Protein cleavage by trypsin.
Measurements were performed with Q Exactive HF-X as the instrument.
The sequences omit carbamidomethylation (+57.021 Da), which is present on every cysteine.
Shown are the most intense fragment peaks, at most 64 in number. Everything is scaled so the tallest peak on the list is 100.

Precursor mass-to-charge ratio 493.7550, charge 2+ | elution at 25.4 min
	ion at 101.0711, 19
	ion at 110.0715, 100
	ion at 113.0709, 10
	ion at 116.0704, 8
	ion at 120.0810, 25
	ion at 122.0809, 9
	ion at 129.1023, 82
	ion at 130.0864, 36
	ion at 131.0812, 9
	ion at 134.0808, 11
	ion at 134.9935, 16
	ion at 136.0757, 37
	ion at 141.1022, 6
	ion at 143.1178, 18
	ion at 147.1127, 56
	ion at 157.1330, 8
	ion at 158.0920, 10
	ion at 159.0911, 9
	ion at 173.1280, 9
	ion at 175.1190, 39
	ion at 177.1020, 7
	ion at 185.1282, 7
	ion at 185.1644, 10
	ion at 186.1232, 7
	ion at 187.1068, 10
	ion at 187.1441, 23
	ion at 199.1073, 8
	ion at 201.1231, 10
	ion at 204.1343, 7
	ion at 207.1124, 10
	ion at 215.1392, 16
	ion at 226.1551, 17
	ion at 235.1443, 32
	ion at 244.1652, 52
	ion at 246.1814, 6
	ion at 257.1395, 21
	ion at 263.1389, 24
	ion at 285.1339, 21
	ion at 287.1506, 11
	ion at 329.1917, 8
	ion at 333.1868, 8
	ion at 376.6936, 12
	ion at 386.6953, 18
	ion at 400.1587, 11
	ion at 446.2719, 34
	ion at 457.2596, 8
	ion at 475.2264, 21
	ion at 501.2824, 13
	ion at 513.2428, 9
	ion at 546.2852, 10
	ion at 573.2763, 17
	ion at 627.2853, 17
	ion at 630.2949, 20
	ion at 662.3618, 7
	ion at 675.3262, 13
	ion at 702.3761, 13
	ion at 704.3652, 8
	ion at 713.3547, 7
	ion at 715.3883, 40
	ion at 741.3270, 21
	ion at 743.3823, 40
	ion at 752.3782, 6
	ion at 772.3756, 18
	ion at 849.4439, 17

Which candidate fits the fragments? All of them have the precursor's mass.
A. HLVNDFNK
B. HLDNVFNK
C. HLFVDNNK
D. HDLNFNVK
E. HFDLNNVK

E
How many b and y ions does each candidate match? 2 for A, 2 for B, 2 for C, 5 for D and 9 for E.

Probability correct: 99%
Fragment matches:
110.0715 immonium H
120.0810 immonium F
129.1023 y(1)-H2O
130.0864 y(1)-NH3
147.1127 y(1)
246.1814 y(2)
257.1395 a(2)
285.1339 b(2)
400.1587 b(3)
513.2428 b(4)
627.2853 b(5)
702.3761 y(6)
741.3270 b(6)
849.4439 y(7)